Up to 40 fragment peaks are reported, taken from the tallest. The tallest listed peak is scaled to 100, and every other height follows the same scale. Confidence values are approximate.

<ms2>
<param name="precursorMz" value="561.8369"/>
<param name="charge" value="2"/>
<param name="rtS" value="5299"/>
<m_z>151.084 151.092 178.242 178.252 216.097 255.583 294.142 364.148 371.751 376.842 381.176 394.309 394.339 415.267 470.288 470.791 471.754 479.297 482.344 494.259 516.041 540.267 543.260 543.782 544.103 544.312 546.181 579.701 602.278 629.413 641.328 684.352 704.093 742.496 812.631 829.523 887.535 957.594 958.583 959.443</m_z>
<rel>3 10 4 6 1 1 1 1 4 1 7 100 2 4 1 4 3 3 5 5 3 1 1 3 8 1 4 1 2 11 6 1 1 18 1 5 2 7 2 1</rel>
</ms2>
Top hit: RVLLFLSQF
Confidence: 99%
Modifications: none
Chemical formula: C55H87N13O12
Calculated monoisotopic mass: 1121.6597 Da
Bond coverage: 5 of 8
Protein: TM2 domain-containing protein 3 (TM2D3, Q9BRN9)
Neutral mass: 1121.659 Da
Peak identities: 294.14 y2+ | 381.18 y3+ | 494.26 y4+ | 641.33 y5+ | 482.34 b4+ | 629.41 b5+ | 742.50 b6+ | 371.75 b6++ | 829.52 b7+ | 415.27 b7++ | 957.59 b8+ | 479.30 b8++ | 364.15 y3-NH3+ | 470.29 b8-H2O++

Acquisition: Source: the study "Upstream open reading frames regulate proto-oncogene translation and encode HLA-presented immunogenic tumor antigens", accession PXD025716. This sample is of Homo sapiens origin. Sample conditions: material: CD34-enriched hematopoietic progenitor cells from mobilized blood; clinical group: benign (no hematological malignancy); extract: HLA class I peptides (W6/32 immunoaffinity); method: nano-LC-MS/MS, Orbitrap Fusion Lumos, CID, positive. Protease treatment was omitted before the peptides were measured. Ions fragmented via CID.